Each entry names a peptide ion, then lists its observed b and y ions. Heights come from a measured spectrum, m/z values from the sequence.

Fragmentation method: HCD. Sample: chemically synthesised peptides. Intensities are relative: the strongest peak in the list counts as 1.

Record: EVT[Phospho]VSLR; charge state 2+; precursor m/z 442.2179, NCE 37
175.119 -- 0.32 <y1+>
229.118 -- 0.02 <b2+>
288.203 -- 0.10 <y2+>
375.235 -- 1.00 <y3+>
474.303 -- 0.31 <y4+>

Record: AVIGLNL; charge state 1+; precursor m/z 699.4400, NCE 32
132.102 -- 0.01 <y1+>
171.113 -- 0.42 <b2+>
246.145 -- 0.50 <y2+>
284.197 -- 0.31 <b3+>
341.218 -- 1.00 <b4+>
359.229 -- 0.08 <y3+>
416.250 -- 0.10 <y4+>
454.302 -- 0.19 <b5+>
529.334 -- 0.22 <y5+>
568.345 -- 0.07 <b6+>

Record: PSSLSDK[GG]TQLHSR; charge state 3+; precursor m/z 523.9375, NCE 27
175.119 -- 0.08 <y1+>
185.092 -- 0.18 <b2+>
262.151 -- 0.13 <y2+>
272.124 -- 0.06 <b3+>
371.204 -- 0.04 <y6++>
385.208 -- 0.03 <b4+>
399.210 -- 0.19 <y3+>
472.240 -- 0.03 <b5+>
492.273 -- 0.14 <y7++>
512.294 -- 0.14 <y4+>
549.786 -- 0.06 <y8++>
587.267 -- 0.06 <b6+>
593.302 -- 0.41 <y9++>
640.353 -- 0.14 <y5+>
649.844 -- 0.12 <y10++>
654.831 -- 0.15 <b11++>
693.360 -- 0.66 <y11++>
736.876 -- 1.00 <y12++>
741.400 -- 0.14 <y6+>
1098.565 -- 0.03 <y8+>
1185.597 -- 0.04 <y9+>

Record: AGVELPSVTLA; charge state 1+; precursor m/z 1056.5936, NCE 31
228.134 -- 0.22 <b3+>
357.177 -- 0.49 <b4+>
470.261 -- 0.36 <b5+>
567.314 -- 0.12 <b6+>
587.340 -- 1.00 <y6+>
700.424 -- 0.17 <y7+>
753.414 -- 0.12 <b8+>
854.462 -- 0.15 <b9+>

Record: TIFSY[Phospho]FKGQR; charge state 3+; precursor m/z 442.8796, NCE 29
175.119 -- 0.07 <y1+>
215.139 -- 0.11 <b2+>
303.178 -- 0.03 <y2+>
318.185 -- 0.01 <y5++>
360.199 -- 0.29 <y3+>
439.700 -- 0.19 <y6++>
483.216 -- 0.51 <y7++>
484.220 -- 0.06 <b7++>
488.294 -- 0.15 <y4+>
556.750 -- 1.00 <y8++>
613.292 -- 0.02 <y9++>
635.362 -- 0.25 <y5+>
878.392 -- 0.18 <y6+>
965.424 -- 0.21 <y7+>
967.432 -- 0.01 <b7+>

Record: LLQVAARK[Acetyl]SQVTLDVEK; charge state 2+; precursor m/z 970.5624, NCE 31
147.113 -- 0.54 <y1+>
227.175 -- 0.37 <b2+>
276.155 -- 0.79 <y2+>
355.234 -- 0.62 <b3+>
375.224 -- 0.69 <y3+>
454.302 -- 0.15 <b4+>
490.251 -- 0.84 <y4+>
569.341 -- 0.11 <b10++>
603.335 -- 0.29 <y5+>
618.875 -- 0.31 <b11++>
669.399 -- 0.28 <b12++>
704.383 -- 0.57 <y6+>
752.478 -- 0.16 <b7+>
1009.615 -- 0.17 <b9+>
1137.674 -- 0.52 <b10+>
1236.742 -- 0.56 <b11+>
1337.790 -- 0.30 <b12+>
1450.874 -- 0.34 <b13+>
1565.901 -- 1.00 <b14+>
1664.969 -- 0.17 <b15+>
1794.012 -- 0.12 <b16+>

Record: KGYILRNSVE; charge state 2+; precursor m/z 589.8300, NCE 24
148.060 -- 0.13 <y1+>
186.124 -- 0.07 <b2+>
247.129 -- 0.03 <y2+>
349.187 -- 0.07 <b3+>
423.253 -- 0.03 <b7++>
462.271 -- 0.14 <b4+>
466.769 -- 0.14 <b8++>
516.303 -- 1.00 <b9++>
575.355 -- 0.06 <b5+>
604.305 -- 0.11 <y5+>
717.389 -- 0.27 <y6+>
731.456 -- 0.03 <b6+>
830.473 -- 0.17 <y7+>
932.531 -- 0.04 <b8+>
993.536 -- 0.16 <y8+>
1031.600 -- 0.04 <b9+>
1050.558 -- 0.72 <y9+>

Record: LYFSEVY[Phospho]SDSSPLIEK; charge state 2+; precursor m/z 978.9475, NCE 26
147.113 -- 0.08 <y1+>
276.155 -- 0.23 <y2+>
277.155 -- 0.69 <b2+>
389.239 -- 0.15 <y3+>
424.223 -- 0.22 <b3+>
511.255 -- 0.09 <b4+>
599.376 -- 0.45 <y5+>
640.298 -- 0.15 <b5+>
659.302 -- 0.09 <y11++>
686.408 -- 0.16 <y6+>
723.824 -- 0.04 <y12++>
739.366 -- 0.12 <b6+>
767.340 -- 0.14 <y13++>
773.440 -- 0.20 <y7+>
840.874 -- 0.51 <y14++>
888.467 -- 0.18 <y8+>
922.406 -- 0.07 <y15++>
975.499 -- 0.52 <y9+>
982.396 -- 0.10 <b7+>
1184.455 -- 0.04 <b9+>
1218.529 -- 1.00 <y10+>
1317.597 -- 0.60 <y11+>
1358.519 -- 0.02 <b11+>
1446.640 -- 0.10 <y12+>
1533.672 -- 0.38 <y13+>
1680.740 -- 0.09 <y14+>
1681.740 -- 0.06 <b14+>

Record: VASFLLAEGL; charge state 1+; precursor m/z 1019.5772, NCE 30
132.102 -- 0.11 <y1+>
171.113 -- 0.16 <b2+>
189.123 -- 0.10 <y2+>
258.145 -- 0.27 <b3+>
318.166 -- 0.12 <y3+>
389.203 -- 0.16 <y4+>
405.213 -- 0.37 <b4+>
502.287 -- 0.19 <y5+>
518.297 -- 1.00 <b5+>
615.371 -- 0.12 <y6+>
631.381 -- 0.44 <b6+>
702.419 -- 0.18 <b7+>
831.461 -- 0.12 <b8+>

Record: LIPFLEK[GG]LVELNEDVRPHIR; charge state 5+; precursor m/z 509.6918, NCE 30
175.119 -- 0.04 <y1+>
227.175 -- 0.17 <b2+>
259.833 -- 0.02 <y6+++>
339.712 -- 0.02 <y5++>
389.246 -- 0.40 <y6++>
416.898 -- 0.02 <y10+++>
446.759 -- 0.09 <y7++>
492.935 -- 0.03 <y12+++>
511.281 -- 0.14 <y8++>
522.315 -- 0.05 <y4+>
568.302 -- 0.38 <y9++>
611.343 -- 0.04 <y14+++>
624.844 -- 0.47 <y10++>
654.357 -- 0.04 <y15+++>
689.365 -- 1.00 <y11++>
692.052 -- 0.04 <y16+++>
738.900 -- 0.52 <y12++>
741.074 -- 0.02 <y17+++>
795.442 -- 0.12 <y13++>
916.510 -- 0.02 <y14++>
981.032 -- 0.01 <y15++>

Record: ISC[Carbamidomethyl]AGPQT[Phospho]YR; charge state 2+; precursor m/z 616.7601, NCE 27
175.119 -- 0.17 <y1+>
201.123 -- 0.19 <b2+>
338.182 -- 0.25 <y2+>
361.154 -- 0.12 <b3+>
372.657 -- 0.04 <y5++>
401.168 -- 0.05 <y6++>
432.191 -- 0.13 <b4+>
436.687 -- 0.05 <y7++>
489.213 -- 0.09 <b5+>
516.702 -- 0.50 <y8++>
519.196 -- 0.04 <y3+>
560.218 -- 0.29 <y9++>
744.308 -- 0.45 <y5+>
801.329 -- 1.00 <y6+>
872.366 -- 0.67 <y7+>
1032.397 -- 0.25 <y8+>
1119.429 -- 0.31 <y9+>

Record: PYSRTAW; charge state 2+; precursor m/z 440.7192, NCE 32
205.097 -- 0.12 <y1+>
261.123 -- 0.04 <b2+>
276.134 -- 0.01 <y2+>
303.156 -- 0.01 <b5++>
504.257 -- 0.01 <b4+>
533.283 -- 0.02 <y4+>
605.304 -- 0.03 <b5+>
620.315 -- 0.60 <y5+>
676.341 -- 0.05 <b6+>
783.378 -- 1.00 <y6+>